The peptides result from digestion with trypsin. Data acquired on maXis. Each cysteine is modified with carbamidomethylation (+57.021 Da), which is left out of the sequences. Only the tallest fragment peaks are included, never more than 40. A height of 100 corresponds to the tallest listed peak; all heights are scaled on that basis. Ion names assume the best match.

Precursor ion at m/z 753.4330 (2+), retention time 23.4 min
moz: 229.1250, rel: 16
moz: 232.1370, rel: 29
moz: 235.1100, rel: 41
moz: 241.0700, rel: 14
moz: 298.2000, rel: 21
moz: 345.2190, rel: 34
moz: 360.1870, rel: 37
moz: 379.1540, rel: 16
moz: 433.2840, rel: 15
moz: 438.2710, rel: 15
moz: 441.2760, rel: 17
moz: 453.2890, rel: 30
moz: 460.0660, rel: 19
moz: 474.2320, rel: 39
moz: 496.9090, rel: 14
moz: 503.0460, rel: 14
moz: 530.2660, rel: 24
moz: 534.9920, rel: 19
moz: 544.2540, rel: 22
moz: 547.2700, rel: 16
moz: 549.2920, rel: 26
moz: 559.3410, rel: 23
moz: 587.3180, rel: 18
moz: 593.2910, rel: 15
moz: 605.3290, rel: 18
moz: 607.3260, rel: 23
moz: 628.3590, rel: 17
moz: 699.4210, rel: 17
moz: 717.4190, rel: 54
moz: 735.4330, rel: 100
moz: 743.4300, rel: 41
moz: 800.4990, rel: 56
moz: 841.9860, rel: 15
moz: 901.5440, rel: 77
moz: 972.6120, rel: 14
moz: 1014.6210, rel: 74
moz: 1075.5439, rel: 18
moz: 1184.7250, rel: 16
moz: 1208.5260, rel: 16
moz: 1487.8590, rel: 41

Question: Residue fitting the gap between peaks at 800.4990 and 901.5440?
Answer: A gap of 101.0450 fits threonine (T), residue mass 101.0477.

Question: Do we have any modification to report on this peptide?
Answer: No reportable modification.

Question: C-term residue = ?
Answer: Arginine (R).

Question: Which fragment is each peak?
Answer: 232.1370 (y2 +GR); 345.2190 (y3 +L); 800.4990 (y8); 901.5440 (y9 +T); 1014.6210 (y10 +L); 1184.7250 (y12 +GI); 235.1100 (b2 +SF); 379.1540 (b4 +SG); 605.3290 (b6 +IL); 474.2320 (b5-H2O); 587.3180 (b6-H2O)

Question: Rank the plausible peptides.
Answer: SFSGILTGTILALGR, probability 99%

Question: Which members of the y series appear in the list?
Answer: y2, y3, y8, y9, y10 and y12.

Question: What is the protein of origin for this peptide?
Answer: Phosphate transport system permease protein PstA (pstA2, Q9HS12), residues 471 to 485.

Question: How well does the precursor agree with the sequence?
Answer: Error in ppm: -6.6 (calculated m/z 753.4379).

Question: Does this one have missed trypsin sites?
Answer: None present.